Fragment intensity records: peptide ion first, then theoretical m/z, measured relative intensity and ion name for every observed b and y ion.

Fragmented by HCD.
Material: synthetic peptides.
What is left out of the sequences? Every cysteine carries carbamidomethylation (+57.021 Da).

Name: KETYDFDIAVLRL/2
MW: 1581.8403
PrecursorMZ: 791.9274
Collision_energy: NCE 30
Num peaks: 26
132.102 1 y1+
258.145 56 b2+
288.203 21 y2+
359.193 38 b3+
401.287 31 y3+
500.355 26 y4+
522.256 22 b4+
542.253 2 b9++
571.393 68 y5+
612.835 1 y10++
637.283 54 b5+
684.477 100 y6+
726.380 31 b12++
727.880 1 y12++
784.351 14 b6+
799.504 66 y7+
899.378 32 b7+
946.572 91 y8+
1012.462 10 b8+
1061.599 85 y9+
1083.499 10 b9+
1182.568 9 b10+
1224.662 52 y10+
1295.652 3 b11+
1325.710 75 y11+
1454.753 11 y12+

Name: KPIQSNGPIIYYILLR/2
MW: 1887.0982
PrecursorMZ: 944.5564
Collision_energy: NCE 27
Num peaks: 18
175.119 75 y1+
226.155 43 b2+
339.239 30 b3+
467.298 31 b4+
514.371 23 y4+
554.330 29 b5+
668.373 26 b6+
677.434 22 y5+
840.498 20 y6+
880.509 100 y15++
1163.719 35 y9+
1220.740 56 y10+
1334.783 61 y11+
1421.815 94 y12+
1487.826 24 b13+
1549.874 76 y13+
1662.958 40 y14+
1760.010 22 y15+

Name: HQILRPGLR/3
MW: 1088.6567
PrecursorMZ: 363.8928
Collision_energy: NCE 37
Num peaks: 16
175.119 70 y1+
221.642 9 y4++
266.125 23 b2+
288.203 3 y2+
299.693 3 y5++
324.701 3 b5++
345.224 17 y3+
356.235 8 y6++
379.209 10 b3+
401.738 3 b7++
412.777 21 y7++
442.277 100 y4+
476.806 24 y8++
492.293 1 b4+
648.394 7 b5+
711.462 2 y6+

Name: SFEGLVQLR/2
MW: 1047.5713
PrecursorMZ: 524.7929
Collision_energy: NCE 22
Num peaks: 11
175.119 12 y1+
235.108 83 b2+
364.150 29 b3+
416.262 24 y3+
421.172 14 b4+
481.277 11 y8++
515.330 48 y4+
534.256 17 b5+
633.324 12 b6+
685.436 78 y6+
814.478 100 y7+

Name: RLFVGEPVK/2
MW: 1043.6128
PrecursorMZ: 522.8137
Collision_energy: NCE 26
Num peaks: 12
147.113 37 y1+
246.181 3 y2+
343.234 41 y3+
351.700 3 b6++
400.227 7 b7++
516.329 5 b4+
529.298 4 y5+
573.351 5 b5+
702.393 100 b6+
799.446 3 b7+
888.519 4 y8+
898.515 57 b8+

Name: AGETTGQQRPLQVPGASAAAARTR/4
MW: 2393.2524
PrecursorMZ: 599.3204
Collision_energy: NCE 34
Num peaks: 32
129.066 17 b2+
175.119 13 y1+
252.156 2 y4++
258.108 14 b3+
276.167 2 y2+
343.525 18 y11+++
358.712 1 y7++
359.156 6 b4+
402.228 3 y8++
437.746 2 y9++
466.257 11 y10++
503.305 1 y4+
514.783 100 y11++
541.313 10 y16+++
564.318 15 y12++
570.294 3 b11++
574.342 2 y5+
583.999 15 y17+++
626.685 15 y18+++
628.347 8 y13++
634.323 4 b12++
645.379 2 y6+
645.693 97 y19+++
679.375 91 y20+++
713.058 80 y21+++
733.415 15 y15++
756.072 15 y22+++
775.079 19 y23+++
803.448 4 y8+
929.444 2 b9+
931.507 2 y10+
1028.560 6 y11+

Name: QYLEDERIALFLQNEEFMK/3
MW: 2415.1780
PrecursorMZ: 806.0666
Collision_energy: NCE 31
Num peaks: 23
147.113 75 y1+
278.153 68 y2+
292.129 48 b2+
405.213 28 b3+
425.222 60 y3+
519.750 5 y8++
554.264 43 y4+
559.777 21 b9++
616.320 8 b10++
683.307 30 y5+
746.396 6 b12++
797.350 98 y6+
819.937 7 y13++
884.459 99 y14++
925.408 100 y7+
941.972 34 y15++
1006.493 58 y16++
1038.492 69 y8+
1063.035 92 y17++
1144.567 12 y18++
1185.561 56 y9+
1231.632 7 b10+
1298.645 17 y10+

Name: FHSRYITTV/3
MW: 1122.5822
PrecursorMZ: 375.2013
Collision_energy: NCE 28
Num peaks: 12
110.071 33 immonium H
118.086 100 y1+
219.134 17 y2+
264.638 15 b4++
285.135 84 b2+
346.169 49 b5++
402.711 41 b6++
453.235 37 b7++
503.759 14 b8++
691.331 24 b5+
804.415 30 b6+
905.463 21 b7+

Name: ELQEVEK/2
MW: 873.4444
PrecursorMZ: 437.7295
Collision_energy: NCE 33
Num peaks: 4
147.113 100 y1+
243.134 53 b2+
504.266 14 y4+
728.346 2 b6+

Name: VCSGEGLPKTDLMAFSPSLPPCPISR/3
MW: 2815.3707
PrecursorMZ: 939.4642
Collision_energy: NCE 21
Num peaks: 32
175.119 1 y1+
260.106 4 b2+
262.151 3 y2+
347.138 1 b3+
413.716 53 y7++
470.258 3 y8++
472.288 5 y4+
533.202 2 b5+
562.300 32 y10++
605.816 10 y11++
694.831 3 b13++
703.308 11 b7+
729.371 6 y6+
730.350 10 b14++
803.884 11 b15++
826.424 100 y7+
847.400 20 b16++
895.926 1 b17++
928.456 2 b9+
995.984 7 b19++
1026.540 4 y9+
1057.542 3 y19++
1123.593 40 y10+
1210.625 11 y11+
1235.627 1 y23++
1279.143 3 y24++
1357.693 4 y12+
1388.655 2 b13+
1459.692 3 b14+
1606.760 5 b15+
1693.792 7 b16+
1990.961 2 b19+

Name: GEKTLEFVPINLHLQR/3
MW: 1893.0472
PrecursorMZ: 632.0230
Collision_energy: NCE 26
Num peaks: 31
175.119 2 y1+
187.071 2 b2+
277.164 5 y4++
303.178 5 y2+
315.166 9 b3+
333.706 1 y5++
390.727 7 y6++
403.208 1 b7++
416.214 10 b4+
416.262 7 y3+
452.742 6 b8++
495.796 100 y8++
501.269 8 b9++
529.298 8 b5+
545.330 14 y9++
553.320 18 y4+
618.864 13 y10++
658.341 12 b6+
666.405 9 y5+
683.385 16 y11++
739.928 20 y12++
780.448 28 y6+
790.451 21 y13++
796.446 1 b14++
805.409 28 b7+
854.499 6 y14++
893.532 5 y7+
904.477 36 b8+
990.584 76 y8+
1089.653 3 y9+
1228.657 1 b11+

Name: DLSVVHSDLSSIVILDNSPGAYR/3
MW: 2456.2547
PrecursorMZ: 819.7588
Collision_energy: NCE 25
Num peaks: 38
175.119 11 y1+
229.118 6 b2+
282.150 2 y5++
316.150 2 b3+
338.182 10 y2+
409.219 2 y3+
415.219 2 b4+
466.241 3 y4+
483.748 4 b9++
496.743 10 y9++
514.287 2 b5+
527.264 2 b10++
553.285 21 y10++
563.294 64 y5+
570.780 8 b11++
602.820 5 y11++
627.322 38 b12++
650.326 29 y6+
659.362 4 y12++
676.856 86 b13++
733.398 31 b14++
738.378 3 b7+
764.369 40 y7+
789.940 6 b15++
853.405 2 b8+
879.396 100 y8+
904.475 2 b17++
947.991 18 b18++
966.489 7 b9+
972.495 2 y18++
992.480 63 y9+
1053.521 6 b10+
1105.564 41 y10+
1140.553 18 b11+
1204.632 11 y11+
1253.637 21 b12+
1352.706 34 b13+
1465.790 10 b14+